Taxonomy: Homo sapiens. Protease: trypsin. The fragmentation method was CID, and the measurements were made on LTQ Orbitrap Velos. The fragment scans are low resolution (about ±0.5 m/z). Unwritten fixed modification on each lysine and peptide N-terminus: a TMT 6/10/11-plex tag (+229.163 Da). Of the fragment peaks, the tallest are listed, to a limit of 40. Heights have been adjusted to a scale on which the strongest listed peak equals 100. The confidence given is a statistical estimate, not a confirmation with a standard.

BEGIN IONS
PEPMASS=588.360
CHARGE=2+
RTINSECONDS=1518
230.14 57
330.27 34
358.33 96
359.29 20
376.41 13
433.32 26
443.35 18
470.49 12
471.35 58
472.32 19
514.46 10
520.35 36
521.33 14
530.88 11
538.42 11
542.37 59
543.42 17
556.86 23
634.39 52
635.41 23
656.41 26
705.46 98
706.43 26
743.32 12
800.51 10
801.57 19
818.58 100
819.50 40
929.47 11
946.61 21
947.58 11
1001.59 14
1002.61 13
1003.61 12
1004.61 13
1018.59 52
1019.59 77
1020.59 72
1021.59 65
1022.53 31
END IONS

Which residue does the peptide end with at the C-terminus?
Lysine, i.e. K.

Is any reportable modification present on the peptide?
No, there is none to report.

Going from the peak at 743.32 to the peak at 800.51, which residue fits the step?
Gap: 57.19 | Match: glycine (G) | Residue mass: 57.02

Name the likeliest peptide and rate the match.
1) QLANSGK, confident

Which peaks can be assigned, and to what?
330.27  a1
358.33  b1 or y1-H2O
376.41  y1
433.32  y2
443.35  a2
471.35  b2
472.32  b2+i
514.46  a3
520.35  y3
521.33  y3+i
542.37  b3
543.42  b3+i
634.39  y4
635.41  y4+i
656.41  b4
705.46  y5
706.43  y5+i
743.32  b5
800.51  b6
801.57  y6-NH3
818.58  y6
819.50  y6+i